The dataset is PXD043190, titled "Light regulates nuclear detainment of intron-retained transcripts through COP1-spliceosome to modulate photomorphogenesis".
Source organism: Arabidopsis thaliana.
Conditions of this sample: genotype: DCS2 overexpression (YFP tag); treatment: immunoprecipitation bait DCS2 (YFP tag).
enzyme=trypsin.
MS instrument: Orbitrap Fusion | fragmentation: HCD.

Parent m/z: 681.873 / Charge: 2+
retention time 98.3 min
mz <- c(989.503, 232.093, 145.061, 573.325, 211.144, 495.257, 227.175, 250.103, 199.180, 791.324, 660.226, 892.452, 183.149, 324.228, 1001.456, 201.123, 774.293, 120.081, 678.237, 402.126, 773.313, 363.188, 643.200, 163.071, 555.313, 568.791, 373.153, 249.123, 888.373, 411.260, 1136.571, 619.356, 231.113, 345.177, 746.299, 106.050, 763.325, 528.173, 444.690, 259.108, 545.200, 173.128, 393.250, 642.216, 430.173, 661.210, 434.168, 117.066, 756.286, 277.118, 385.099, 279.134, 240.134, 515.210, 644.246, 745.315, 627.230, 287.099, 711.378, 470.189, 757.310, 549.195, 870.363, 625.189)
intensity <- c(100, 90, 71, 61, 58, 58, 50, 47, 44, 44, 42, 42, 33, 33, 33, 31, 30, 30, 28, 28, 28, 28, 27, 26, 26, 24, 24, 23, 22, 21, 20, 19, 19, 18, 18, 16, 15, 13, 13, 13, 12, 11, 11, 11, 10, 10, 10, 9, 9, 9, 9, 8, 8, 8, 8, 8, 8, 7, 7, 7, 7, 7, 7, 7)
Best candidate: LLFPTGDALRPY
Confidence: 80%
Observed mass: 1361.731 Da
Peak labels: 989.503 [y9], 495.257 [y9 2+], 227.175 [b2], 199.180 [a2], 892.452 [y8], 120.081 [F immonium], 568.791 [y10 2+], 1136.571 [y10], 619.356 [y5], 279.134 [y2]